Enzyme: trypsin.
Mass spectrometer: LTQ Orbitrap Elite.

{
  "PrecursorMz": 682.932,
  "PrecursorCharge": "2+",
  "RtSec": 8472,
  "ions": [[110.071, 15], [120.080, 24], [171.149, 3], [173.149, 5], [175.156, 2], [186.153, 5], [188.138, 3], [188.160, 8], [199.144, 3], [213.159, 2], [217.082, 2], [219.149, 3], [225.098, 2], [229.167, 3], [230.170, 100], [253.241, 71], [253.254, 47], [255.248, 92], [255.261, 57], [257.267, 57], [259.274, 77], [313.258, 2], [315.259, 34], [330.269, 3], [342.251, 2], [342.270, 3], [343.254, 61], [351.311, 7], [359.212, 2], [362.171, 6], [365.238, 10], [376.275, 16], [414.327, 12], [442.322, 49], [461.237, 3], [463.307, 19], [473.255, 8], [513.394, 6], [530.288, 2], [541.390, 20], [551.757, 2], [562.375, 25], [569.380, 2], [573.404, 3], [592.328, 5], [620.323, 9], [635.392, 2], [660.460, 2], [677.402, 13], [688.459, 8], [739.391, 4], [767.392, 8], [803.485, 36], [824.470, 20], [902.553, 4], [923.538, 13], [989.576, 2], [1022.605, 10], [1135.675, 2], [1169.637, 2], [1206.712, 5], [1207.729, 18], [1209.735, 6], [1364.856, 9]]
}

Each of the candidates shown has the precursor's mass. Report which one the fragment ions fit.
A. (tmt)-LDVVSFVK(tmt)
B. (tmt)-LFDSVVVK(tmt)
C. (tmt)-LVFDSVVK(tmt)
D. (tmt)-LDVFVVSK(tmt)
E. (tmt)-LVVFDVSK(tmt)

Answer: E ((tmt)-LVVFDVSK(tmt)). Matched b and y ions by option: 4 for A, 4 for B, 6 for C, 8 for D and 13 for E.

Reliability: 99%
Ions assigned: {"120.080": "immonium F", "230.170": "cleaved tag", "315.259": "a(1)", "343.254": "b(1)", "362.171": "int VFD", "376.275": "y(1)", "414.327": "a(2)", "442.322": "b(2)", "461.237": "int VVFD", "463.307": "y(2)", "513.394": "a(3)", "541.390": "b(3)", "562.375": "y(3)", "660.460": "a(4)", "677.402": "y(4)", "688.459": "b(4)", "803.485": "b(5)", "824.470": "y(5)", "902.553": "b(6)", "923.538": "y(6)", "1022.605": "y(7)", "1364.856": "parent"}